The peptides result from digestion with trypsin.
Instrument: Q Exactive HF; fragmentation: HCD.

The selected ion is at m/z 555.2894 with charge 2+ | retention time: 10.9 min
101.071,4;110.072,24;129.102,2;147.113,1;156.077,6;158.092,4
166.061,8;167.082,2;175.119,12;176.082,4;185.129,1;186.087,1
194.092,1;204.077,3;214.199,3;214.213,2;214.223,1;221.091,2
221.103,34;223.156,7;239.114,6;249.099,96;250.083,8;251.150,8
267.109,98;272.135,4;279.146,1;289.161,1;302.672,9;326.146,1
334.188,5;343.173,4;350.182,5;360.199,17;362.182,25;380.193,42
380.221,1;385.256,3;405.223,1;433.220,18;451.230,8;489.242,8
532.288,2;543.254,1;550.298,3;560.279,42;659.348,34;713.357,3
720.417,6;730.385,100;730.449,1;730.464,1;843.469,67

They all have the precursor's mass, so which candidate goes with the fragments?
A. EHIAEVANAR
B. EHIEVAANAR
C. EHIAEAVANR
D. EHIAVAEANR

Candidate D, EHIAVAEANR. Count of matched b and y ions: 8 for A, 6 for B, 9 for C and 12 for D.

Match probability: 0.99
Labelled peaks:
ion	m/z
y1	175.119
y2	289.161
y3	360.199
y4	489.242
y5	560.279
y6	659.348
y7	730.385
y8	843.469
b2	267.109
b3	380.193
b4	451.230
b5	550.298
y1-NH3	158.092
y2-NH3	272.135
y3-NH3	343.173
y5-NH3	543.254
y7-NH3	713.357
b2-H2O	249.099
b3-H2O	362.182
b4-H2O	433.220
b5-H2O	532.288
a2	239.114
int(IA)	185.129
int(AN)	186.087
int(HI-CO)	223.156
int(HI)	251.150
immonium H	110.072